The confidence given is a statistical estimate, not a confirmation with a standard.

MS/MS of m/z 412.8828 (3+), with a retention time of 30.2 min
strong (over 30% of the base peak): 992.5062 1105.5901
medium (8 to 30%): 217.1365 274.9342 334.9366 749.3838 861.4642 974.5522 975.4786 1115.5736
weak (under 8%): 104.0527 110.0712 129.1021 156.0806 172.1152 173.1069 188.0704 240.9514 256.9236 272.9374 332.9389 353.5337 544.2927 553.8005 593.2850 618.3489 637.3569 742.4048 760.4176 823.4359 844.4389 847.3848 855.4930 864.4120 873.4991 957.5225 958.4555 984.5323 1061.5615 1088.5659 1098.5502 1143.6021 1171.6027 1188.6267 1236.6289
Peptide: MLKDRWRTM [likely]; MIKDRWRTM [unlikely]
The I/L forms fit the peaks equally well.
Assigned peaks (best match): y8 1105.5901, y7 992.5062, a2 217.1365, y5 749.3838, y7-NH3 975.4786, y8-NH3 1088.5659, y6 864.4120, parent 1236.6289, immonium M 104.0527, y6-NH3 847.3848, b8++ 544.2927, y4 593.2850

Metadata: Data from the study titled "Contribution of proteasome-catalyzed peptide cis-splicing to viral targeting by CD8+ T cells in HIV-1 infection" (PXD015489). The biological material was derived from Homo sapiens. Recorded for this sample: strain: C8166; material: T cell line cells; treatment: HIV-1 IIIB infection; extract: HLA class I-bound peptides (W6/32 immunoprecipitation). The spectra come from peptides that were not subjected to protease digestion. Spectra from Orbitrap Fusion Lumos.